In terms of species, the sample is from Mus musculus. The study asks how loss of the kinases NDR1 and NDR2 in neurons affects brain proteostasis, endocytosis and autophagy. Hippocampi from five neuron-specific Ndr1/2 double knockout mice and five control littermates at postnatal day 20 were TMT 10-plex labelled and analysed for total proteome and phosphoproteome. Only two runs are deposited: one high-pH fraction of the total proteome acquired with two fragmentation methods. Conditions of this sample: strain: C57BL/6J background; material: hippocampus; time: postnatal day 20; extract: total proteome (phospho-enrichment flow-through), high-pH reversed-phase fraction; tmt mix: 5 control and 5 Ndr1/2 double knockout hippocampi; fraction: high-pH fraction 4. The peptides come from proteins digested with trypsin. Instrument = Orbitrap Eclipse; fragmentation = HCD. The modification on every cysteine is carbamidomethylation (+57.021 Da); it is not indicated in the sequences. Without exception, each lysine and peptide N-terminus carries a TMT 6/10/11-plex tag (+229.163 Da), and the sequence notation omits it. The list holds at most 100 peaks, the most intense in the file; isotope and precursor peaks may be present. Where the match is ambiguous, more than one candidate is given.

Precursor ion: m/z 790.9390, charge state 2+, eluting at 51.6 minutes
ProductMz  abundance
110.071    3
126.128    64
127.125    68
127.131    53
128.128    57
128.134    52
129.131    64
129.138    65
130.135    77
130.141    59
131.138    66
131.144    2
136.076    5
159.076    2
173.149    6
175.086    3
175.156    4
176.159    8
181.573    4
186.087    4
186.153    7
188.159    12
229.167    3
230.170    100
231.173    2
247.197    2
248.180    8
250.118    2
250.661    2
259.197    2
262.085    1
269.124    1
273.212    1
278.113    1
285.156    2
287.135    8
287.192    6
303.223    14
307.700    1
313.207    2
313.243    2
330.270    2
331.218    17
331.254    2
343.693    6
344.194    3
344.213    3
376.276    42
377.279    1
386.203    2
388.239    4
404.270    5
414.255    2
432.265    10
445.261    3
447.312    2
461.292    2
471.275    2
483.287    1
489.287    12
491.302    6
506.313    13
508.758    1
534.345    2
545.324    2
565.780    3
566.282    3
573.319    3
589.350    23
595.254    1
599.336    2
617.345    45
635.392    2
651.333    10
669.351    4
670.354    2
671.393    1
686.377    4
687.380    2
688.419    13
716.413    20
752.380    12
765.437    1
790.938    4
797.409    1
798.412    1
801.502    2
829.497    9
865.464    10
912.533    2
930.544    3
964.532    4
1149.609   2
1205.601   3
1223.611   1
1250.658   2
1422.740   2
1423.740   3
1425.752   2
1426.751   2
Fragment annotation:
- 126.13: reporter
- 127.13: reporter
- 127.13: reporter
- 128.13: reporter
- 128.13: reporter
- 129.13: reporter
- 129.14: reporter
- 130.14: reporter
- 130.14: reporter
- 131.14: reporter
- 131.14: reporter
- 159.08: int TG
- 186.09: int GQ
- 230.17: cleaved tag
- 231.17: cleaved tag iso1
- 262.09: int TC
- 269.12: int TGQ-18
- 285.16: int GQV
- 287.14: int TGQ
- 303.22: a1
- 331.22: b1
- 376.28: y1
- 377.28: y1 iso1
- 386.20: int TGQV
- 404.27: a2
- 414.26: b2-18
- 432.27: b2
- 461.29: a3
- 471.28: b3-18
- 489.29: b3
- 491.30: y2
- 589.35: a4
- 599.34: b4-18
- 617.35: b4
- 651.33: y3
- 688.42: a5
- 716.41: b5
- 752.38: y4
- 790.94: p^2
- 801.50: a6
- 829.50: b6
- 865.46: y5
- 912.53: b7-18
- 930.54: b7
- 964.53: y6
- 1149.61: y8
- 1205.60: b9
- 1250.66: y9
Top hit: TTGQVLTCDK (prob. 99%)
Chemical formula: C61[13C]8H119N15[15N]2O22S; Theoretical neutral mass: 1579.8645 Da; Precursor mass error: -0.7 ppm; Explained intensity: 86%; Protein: Tumor necrosis factor receptor superfamily member 21 (Tnfrsf21, Q9EPU5); Position in protein: 60-69